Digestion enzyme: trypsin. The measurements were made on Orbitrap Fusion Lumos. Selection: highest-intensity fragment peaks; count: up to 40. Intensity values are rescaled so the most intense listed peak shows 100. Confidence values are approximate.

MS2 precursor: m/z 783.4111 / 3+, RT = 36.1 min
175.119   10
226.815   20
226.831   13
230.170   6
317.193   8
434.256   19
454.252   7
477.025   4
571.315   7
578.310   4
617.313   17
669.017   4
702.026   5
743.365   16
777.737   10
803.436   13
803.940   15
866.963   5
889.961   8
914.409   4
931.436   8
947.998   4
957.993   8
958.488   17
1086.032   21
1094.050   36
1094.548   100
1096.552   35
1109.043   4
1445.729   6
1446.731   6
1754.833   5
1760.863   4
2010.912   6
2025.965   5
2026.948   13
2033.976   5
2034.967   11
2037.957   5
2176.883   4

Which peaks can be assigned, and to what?
175.119 -> y1, 317.193 -> y3, 454.252 -> y4, 617.313 -> y5, 931.436 -> y8, 803.436 -> y11^2+, 957.993 -> y14^2+, 434.256 -> b1, 571.315 -> b2, 743.365 -> b4, 947.998 -> b11^2+, 914.409 -> y8-17, 777.737 -> precursor-17^3+, 803.940 -> y11^2+ iso1, 958.488 -> y14^2+ iso1

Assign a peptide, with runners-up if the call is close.
(tmtpro)-EHGDLK(tmtpro)ENAEYHAAR, probability 99%

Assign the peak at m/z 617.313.
The peak at m/z 617.313 belongs to y5, i.e. the last 5 residues (YHAAR), charge 1+.